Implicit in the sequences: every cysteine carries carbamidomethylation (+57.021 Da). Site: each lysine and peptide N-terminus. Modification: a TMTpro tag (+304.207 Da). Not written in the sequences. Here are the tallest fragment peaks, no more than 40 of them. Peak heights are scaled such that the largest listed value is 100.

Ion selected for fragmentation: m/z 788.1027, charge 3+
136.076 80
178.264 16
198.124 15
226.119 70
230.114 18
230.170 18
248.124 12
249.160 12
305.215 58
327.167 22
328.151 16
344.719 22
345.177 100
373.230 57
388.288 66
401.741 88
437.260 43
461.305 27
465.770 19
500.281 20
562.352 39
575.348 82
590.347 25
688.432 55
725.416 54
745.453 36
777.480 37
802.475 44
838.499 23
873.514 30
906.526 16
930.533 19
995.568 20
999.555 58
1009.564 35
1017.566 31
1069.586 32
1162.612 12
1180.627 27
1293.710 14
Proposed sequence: GVNIGGAGSYIYEKPQT (0.99)
Modifications: only the fixed ones
Elemental formula: C94[13C]14H170N22[15N]4O32
Calculated mass: 2361.2826 Da
Bonds covered: 14 of 16
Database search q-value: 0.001
Protein: Cysteine-rich protein 2 (Crip2, Q9DCT8)
Residues whose order the peaks leave open: G1-V2, Q16-T17
Fragment ions: 136.076 imm Y, 198.124 int PQ-CO, 226.119 int PQ, 230.114 y2-H2O, 248.124 y2, 305.215 tag ion, 327.167 y3-H2O, 328.151 y3-NH3, 345.177 y3, 461.305 b2, 562.352 int EK, 575.348 b3, 688.432 b4, 725.416 int YEK, 745.453 b5, 777.480 y4, 802.475 b6, 838.499 int IYEK, 873.514 b7, 906.526 y5, 930.533 b8, 999.555 b9-H2O, 1009.564 b14++, 1017.566 b9, 1069.586 y6, 1162.612 b10-H2O, 1180.627 b10, 1293.710 b11

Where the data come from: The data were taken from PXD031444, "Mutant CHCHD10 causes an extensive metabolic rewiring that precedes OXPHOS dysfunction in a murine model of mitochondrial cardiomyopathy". Taxon: Mus musculus. Sample conditions: material: heart. Proteins were cut into peptides with trypsin. Acquisition details: instrument Orbitrap Fusion Lumos, fragmentation HCD.